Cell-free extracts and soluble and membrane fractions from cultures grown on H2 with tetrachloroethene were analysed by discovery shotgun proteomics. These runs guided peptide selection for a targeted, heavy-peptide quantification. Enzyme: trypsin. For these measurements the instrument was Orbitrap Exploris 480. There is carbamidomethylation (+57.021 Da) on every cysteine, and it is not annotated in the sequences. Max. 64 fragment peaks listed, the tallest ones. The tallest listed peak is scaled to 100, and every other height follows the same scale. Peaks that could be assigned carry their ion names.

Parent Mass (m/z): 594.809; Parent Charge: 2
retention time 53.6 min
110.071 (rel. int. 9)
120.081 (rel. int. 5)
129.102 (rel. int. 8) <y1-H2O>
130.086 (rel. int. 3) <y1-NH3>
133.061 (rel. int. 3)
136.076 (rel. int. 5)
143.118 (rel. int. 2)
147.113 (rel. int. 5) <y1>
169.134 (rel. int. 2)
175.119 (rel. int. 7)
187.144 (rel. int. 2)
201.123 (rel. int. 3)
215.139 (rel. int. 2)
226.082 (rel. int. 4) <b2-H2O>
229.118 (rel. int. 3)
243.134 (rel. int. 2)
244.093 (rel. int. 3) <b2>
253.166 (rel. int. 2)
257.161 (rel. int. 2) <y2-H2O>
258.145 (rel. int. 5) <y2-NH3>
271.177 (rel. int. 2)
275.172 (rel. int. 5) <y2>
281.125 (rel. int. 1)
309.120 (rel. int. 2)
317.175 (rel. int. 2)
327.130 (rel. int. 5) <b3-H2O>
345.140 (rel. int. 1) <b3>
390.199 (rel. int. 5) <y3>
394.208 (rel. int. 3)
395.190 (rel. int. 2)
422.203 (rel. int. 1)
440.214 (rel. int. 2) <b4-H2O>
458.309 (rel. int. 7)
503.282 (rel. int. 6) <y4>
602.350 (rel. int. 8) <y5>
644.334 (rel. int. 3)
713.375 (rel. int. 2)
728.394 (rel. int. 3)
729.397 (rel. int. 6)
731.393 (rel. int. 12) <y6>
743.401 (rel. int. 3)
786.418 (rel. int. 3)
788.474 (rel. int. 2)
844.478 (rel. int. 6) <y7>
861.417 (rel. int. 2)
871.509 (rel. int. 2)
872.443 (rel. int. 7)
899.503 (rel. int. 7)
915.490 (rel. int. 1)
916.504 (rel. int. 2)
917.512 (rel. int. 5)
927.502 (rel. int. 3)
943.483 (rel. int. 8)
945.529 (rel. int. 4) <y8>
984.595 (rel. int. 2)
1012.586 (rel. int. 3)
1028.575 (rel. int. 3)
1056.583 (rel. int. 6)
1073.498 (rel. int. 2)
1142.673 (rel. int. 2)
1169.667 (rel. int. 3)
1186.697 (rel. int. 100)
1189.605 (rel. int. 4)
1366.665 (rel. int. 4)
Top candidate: ENTLEVLDQK (very strong)
PTMs: none
Backbone bonds with an ion: 8 of 9
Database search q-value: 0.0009
Measured neutral mass: 1187.603 Da